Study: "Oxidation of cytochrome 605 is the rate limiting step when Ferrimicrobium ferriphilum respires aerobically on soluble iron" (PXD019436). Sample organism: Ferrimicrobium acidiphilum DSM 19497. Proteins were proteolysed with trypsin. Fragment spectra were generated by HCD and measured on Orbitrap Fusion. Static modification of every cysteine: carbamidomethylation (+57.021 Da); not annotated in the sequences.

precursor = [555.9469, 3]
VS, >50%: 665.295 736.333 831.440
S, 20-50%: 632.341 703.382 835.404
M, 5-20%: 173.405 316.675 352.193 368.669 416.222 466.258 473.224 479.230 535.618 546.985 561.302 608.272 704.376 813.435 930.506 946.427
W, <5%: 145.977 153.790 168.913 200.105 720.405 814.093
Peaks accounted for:
y4	479.230
y5 +E	608.272
y6 +G	665.295
y7 +A	736.333
y7++	368.669
y8 +V	835.404
b5	561.302
b6 +A	632.341
b6++	316.675
b7 +A	703.382
b7++	352.193
b8 +Q	831.440
b8++	416.222
b9 +V	930.506
y9-NH3	946.427
y9-H2O++	473.224
b8-H2O	813.435
internal AQ	200.105
Peptide candidates: {"KSTPFAAQVAGETCAK": 0.99}
PTMs: only the fixed ones
Elemental formula: C71H116N20O24S
Share of listed intensity explained: 89%
Bond coverage: 8 of 15
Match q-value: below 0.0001
Protein: Small ribosomal subunit protein uS11 (rpsK, A0A0D8FX66)
Protein's organism: Ferrimicrobium acidiphilum
Observed mass: 1664.819 Da